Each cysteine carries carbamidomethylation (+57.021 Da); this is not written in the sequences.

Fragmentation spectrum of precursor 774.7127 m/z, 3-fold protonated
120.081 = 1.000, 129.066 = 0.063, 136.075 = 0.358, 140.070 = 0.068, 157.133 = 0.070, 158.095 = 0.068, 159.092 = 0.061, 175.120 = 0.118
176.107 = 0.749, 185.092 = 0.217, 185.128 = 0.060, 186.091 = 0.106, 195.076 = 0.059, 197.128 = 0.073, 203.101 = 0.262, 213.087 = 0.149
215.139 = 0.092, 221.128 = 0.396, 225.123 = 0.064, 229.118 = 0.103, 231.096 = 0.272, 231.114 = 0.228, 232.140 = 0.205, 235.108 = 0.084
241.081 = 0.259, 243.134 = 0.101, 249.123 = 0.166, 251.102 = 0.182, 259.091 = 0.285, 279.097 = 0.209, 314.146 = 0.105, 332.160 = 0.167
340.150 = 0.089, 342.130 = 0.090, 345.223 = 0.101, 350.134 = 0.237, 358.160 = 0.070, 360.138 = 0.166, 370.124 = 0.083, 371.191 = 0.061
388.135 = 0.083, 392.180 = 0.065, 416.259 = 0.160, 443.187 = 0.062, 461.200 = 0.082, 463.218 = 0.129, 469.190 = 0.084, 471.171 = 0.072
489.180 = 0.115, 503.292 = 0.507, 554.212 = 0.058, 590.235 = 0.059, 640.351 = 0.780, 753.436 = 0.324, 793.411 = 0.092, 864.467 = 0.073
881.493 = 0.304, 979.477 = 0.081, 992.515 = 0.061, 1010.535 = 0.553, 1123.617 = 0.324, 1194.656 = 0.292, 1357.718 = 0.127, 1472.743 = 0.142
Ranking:
- FTTEEEIDYAIEQIHSAIGR - 99%
Chemical formula: C102H156N26O36
Theoretical neutral mass: 2321.1176 Da
Explained intensity: 85%
Bond coverage: 15 of 19
Protein match: Cysteine desulfurase IscS (iscS, B4EZU8)
Protein's organism: Proteus mirabilis
Order not shown by the fragments: F1-T2, T3-E6
Explained peaks:
Imm-F: 120.081
Imm-Y: 136.075
AI-CO internal: 157.133
y1: 175.120
TT-H2O internal: 185.092
AI internal: 185.128
TT internal: 203.101
TE-H2O internal: 213.087
EI-CO internal: 215.139
a2: 221.128
EI-H2O internal: 225.123
ID internal: 229.118
TE internal: 231.096
b2-H2O: 231.114
y2: 232.140
YA internal: 235.108
EE-H2O internal: 241.081
EI internal: 243.134
b2: 249.123
DY-CO internal: 251.102
EE internal: 259.091
DY internal: 279.097
b3-H2O: 332.160
EID-H2O internal: 340.150
TEE-H2O internal: 342.130
y3: 345.223
DYA internal: 350.134
EID internal: 358.160
TEE internal: 360.138
EEE-H2O internal: 370.124
IEQ internal: 371.191
EEE internal: 388.135
IDY internal: 392.180
y4: 416.259
b4-H2O: 461.200
IDYA internal: 463.218
TEEE internal: 489.180
y5: 503.292
y6: 640.351
y7: 753.436
y14 2+: 793.411
y8-NH3: 864.467
y8: 881.493
y9-H2O: 992.515
y9: 1010.535
y10: 1123.617
y11: 1194.656
y12: 1357.718
y13: 1472.743

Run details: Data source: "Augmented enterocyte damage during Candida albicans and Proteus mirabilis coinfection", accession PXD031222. The study covers Candida albicans and Proteus mirabilis HI4320. Sample conditions: strain: HI4320; medium: KBM cell culture medium; treatment: none (unconditioned medium); time: 5 h. Enzymatic digestion was performed using trypsin. What were the spectra measured on? Q Exactive HF.